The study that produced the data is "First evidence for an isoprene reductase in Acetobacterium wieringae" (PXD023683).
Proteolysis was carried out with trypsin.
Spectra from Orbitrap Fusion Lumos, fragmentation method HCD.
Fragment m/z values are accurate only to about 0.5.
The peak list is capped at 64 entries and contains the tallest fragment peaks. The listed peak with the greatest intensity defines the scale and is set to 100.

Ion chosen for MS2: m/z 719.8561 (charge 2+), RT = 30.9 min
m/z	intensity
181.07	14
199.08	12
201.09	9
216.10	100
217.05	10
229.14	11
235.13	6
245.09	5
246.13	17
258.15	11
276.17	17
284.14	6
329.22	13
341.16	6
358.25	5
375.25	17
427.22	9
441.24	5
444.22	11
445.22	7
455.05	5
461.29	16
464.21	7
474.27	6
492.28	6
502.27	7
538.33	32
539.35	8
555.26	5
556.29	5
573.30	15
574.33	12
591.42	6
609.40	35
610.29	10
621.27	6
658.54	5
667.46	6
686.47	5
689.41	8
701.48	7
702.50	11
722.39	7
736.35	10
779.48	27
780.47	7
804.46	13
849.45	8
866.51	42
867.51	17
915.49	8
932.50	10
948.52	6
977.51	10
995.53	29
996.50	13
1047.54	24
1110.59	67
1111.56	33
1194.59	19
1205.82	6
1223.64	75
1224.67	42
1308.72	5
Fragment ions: 199.08 [b2-NH3+], 216.10 [b2+], 258.15 [y2-H2O+], 276.17 [y2+], 329.22 [b3+], 358.25 [y3-NH3+], 375.25 [y3+], 427.22 [b4-NH3+], 444.22 [b4+], 538.33 [y4+], 539.35 [y4+ iso1], 555.26 [b5-H2O+], 556.29 [b5-NH3+], 573.30 [b5+], 591.42 [y5-H2O+], 609.40 [y5+], 610.29 [y5+ iso1], 667.46 [y12-H2O++], 722.39 [y6+], 779.48 [y7+], 780.47 [y7+ iso1], 849.45 [y8-NH3+], 866.51 [y8+], 867.51 [y8+ iso1], 977.51 [y9-H2O+], 995.53 [y9+], 996.50 [y9+ iso1], 1047.54 [b10-NH3+], 1110.59 [y10+], 1111.56 [y10+ iso1], 1223.64 [y11+], 1224.67 [y11+ iso1]
Peptide call: SQLDESGIAYVEK
Certainty: firm, 99%
Modified residues: none
Chemical formula: C62H99N15O24
Mass error: -0.8 ppm
Backbone bonds with an ion: 10 of 12
Neutral mass: 1437.698 Da
Stretches of unproven order: S1-Q2, E12-K13